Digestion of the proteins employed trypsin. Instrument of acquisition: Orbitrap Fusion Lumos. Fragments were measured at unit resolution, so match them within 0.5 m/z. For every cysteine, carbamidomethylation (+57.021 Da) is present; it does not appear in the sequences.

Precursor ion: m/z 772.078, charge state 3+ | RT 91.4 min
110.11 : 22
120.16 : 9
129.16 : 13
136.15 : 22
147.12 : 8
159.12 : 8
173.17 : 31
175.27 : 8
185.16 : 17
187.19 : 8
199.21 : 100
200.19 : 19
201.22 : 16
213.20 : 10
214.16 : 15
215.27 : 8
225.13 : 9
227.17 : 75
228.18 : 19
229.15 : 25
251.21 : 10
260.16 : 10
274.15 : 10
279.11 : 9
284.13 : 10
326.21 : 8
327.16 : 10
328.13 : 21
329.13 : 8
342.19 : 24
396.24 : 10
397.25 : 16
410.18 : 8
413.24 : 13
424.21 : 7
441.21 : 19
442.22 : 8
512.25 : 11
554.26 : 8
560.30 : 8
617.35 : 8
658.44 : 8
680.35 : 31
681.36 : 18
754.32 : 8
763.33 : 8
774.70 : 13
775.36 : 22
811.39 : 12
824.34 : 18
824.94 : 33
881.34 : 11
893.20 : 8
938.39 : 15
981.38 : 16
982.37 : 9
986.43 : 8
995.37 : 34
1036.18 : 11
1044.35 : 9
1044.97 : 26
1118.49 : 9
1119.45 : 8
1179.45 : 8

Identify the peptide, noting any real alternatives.
LLVNNIVWEDHGLMPWHLK (0.99)

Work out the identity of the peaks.
199.21,a2
227.17,b2
995.37,y16^2+
680.35,y5
1044.97,y17^2+
775.36,y12^2+
110.11,immonium H
824.34,y13^2+
681.36,y5 isotope
397.25,y3
981.38,y8
938.39,y15^2+
129.16,y1-18
811.39,y6
881.34,y14^2+
260.16,y2
1118.49,y9
982.37,y8 isotope
326.21,b3
1119.45,y9 isotope
147.12,y1
560.30,y9^2+
617.35,y10^2+
159.12,immonium W
1179.45,b10-17
554.26,b5
658.44,b11-18^2+

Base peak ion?
It is a2 at m/z 199.21: the first 2 residues (LL), charge 1+, minus CO.

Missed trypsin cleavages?
None were missed.

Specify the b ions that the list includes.
b2, b3 and b5.

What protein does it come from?
Uncharacterized protein (SPN3US_0236, G5DEX9), residues 17 to 35.